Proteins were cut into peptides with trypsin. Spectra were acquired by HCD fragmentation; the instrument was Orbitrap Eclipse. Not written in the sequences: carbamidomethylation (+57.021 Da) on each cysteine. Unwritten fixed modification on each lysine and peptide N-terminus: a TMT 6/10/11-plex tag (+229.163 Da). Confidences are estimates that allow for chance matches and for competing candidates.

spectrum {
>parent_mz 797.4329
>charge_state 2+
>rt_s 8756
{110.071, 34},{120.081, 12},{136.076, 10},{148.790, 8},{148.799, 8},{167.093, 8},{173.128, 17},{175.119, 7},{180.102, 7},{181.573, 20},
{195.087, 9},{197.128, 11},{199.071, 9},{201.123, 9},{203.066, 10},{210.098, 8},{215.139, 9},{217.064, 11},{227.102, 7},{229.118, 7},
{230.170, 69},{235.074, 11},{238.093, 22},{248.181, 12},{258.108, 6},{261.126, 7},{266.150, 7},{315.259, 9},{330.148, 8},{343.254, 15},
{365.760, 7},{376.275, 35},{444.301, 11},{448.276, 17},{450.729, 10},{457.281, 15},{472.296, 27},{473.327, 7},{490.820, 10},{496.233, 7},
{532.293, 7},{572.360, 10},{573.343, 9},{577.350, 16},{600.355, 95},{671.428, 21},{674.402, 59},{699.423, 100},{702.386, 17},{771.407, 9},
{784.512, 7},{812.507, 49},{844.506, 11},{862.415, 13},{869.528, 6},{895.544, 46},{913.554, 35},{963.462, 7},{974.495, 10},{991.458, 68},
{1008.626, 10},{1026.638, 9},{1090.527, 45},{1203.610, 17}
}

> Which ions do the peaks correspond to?
343.254 is b1 | 472.296 is b2 | 600.355 is b3 | 699.423 is b4 | 812.507 is b5 | 913.554 is b6 | 1026.638 is b7 | 203.066 is y2-H2O | 895.544 is b6-H2O | 1008.626 is b7-H2O | 315.259 is a1 | 444.301 is a2 | 572.360 is a3 | 671.428 is a4 | 784.512 is a5 | 230.170 is whole tag

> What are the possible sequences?
LEQVITLM[Oxidation]SLDS [confident, 99%]

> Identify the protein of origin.
Plexin-A4 (Plxna4, Q80UG2), residues 1882 to 1893.

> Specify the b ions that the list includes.
b1, b2, b3, b4, b5, b6 and b7.

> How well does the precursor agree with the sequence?
Against the calculated m/z of 797.4340, the error is -1.4 ppm.

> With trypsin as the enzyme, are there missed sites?
It has none.